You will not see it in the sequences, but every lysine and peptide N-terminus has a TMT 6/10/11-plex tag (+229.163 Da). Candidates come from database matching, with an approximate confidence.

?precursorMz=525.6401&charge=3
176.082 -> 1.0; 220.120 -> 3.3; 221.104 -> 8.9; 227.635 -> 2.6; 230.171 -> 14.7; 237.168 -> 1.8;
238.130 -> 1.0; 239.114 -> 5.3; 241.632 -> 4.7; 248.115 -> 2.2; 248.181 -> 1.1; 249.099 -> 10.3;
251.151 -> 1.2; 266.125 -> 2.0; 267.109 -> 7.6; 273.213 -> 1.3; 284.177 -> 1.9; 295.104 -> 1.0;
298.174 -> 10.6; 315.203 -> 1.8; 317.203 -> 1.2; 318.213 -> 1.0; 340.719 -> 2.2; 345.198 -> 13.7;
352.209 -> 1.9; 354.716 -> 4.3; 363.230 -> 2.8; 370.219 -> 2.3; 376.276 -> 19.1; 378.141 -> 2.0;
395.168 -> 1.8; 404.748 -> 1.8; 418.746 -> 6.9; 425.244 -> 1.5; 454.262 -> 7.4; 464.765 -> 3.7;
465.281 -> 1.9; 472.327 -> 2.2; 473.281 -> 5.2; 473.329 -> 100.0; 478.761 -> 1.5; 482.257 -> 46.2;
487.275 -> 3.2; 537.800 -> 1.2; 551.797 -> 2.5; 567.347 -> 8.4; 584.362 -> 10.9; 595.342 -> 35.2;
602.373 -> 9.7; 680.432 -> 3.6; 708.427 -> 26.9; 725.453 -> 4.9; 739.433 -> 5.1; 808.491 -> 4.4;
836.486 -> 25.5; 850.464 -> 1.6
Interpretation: DHLLQHEPK [high]
Chemical formula: C65[13C]8H117N17[15N]2O19
Intensity explained: 88%
Bonds covered: 8 of 8
Order not fixed by the main ion series: none
Matched peaks: [(376.276, "y1"), (473.329, "y2"), (237.168, "y2++"), (602.373, "y3"), (739.433, "y4"), (370.219, "y4++"), (345.198, "b1"), (482.257, "b2"), (241.632, "b2++"), (595.342, "b3"), (298.174, "b3++"), (708.427, "b4"), (354.716, "b4++"), (836.486, "b5"), (418.746, "b5++"), (487.275, "b6++"), (551.797, "b7++"), (584.362, "y3-H2O"), (850.464, "y5-NH3"), (425.244, "y5-H2O++"), (478.761, "b6-NH3++"), (317.203, "a1"), (454.262, "a2"), (567.347, "a3"), (680.432, "a4"), (808.491, "a5"), (238.130, "internal-QH-CO"), (239.114, "internal-HE-CO"), (249.099, "internal-HE-H2O"), (251.151, "internal-HL"), (266.125, "internal-QH"), (267.109, "internal-HE"), (395.168, "internal-QHE"), (230.171, "cleaved tag")]

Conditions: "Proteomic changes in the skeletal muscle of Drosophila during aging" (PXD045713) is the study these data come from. The biological source of the sample is Drosophila melanogaster. The sample: run type: fraction series; strain: w1118; material: thorax (skeletal muscle), male; mixed conditions: age 1 week and 8 weeks; fraction: 14. Protease for the digest: trypsin. Acquisition: HCD on Orbitrap Fusion.